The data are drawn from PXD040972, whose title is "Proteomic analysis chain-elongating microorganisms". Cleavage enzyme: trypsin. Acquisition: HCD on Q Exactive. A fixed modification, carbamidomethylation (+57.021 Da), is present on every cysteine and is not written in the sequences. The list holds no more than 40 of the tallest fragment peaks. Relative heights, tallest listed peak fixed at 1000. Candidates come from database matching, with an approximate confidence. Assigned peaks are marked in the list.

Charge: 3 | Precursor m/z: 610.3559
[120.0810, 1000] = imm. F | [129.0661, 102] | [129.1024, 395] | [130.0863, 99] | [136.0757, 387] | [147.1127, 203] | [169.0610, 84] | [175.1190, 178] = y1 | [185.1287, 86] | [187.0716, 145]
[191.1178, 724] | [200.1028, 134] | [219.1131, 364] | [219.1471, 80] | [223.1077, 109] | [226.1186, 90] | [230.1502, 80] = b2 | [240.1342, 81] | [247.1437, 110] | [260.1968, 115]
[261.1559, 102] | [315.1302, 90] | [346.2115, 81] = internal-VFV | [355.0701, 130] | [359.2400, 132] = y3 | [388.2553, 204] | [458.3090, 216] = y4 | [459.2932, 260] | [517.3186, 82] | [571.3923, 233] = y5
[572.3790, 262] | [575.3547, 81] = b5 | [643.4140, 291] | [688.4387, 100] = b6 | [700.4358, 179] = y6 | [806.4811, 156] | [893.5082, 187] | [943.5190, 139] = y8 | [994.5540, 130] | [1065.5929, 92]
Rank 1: TKVFVIPTNEELVIAR [0.99]
Modifications: none; Precursor mass error: +0.0 ppm; Intensity explained: 31%; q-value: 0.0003; Residues the ladder does not order: T1-K2, V3-V5, P7-T8, N9-E10, I14-A15
Probably co-isolated: AFAGADTQATSYALAGALK (3+), giving y1 147.1127, b2 219.1131, y2 260.1968, y4 388.2553, y5 459.2932, y6 572.3790, y7 643.4140, y8 806.4811, y9 893.5082, y10 994.5540, y11 1065.5929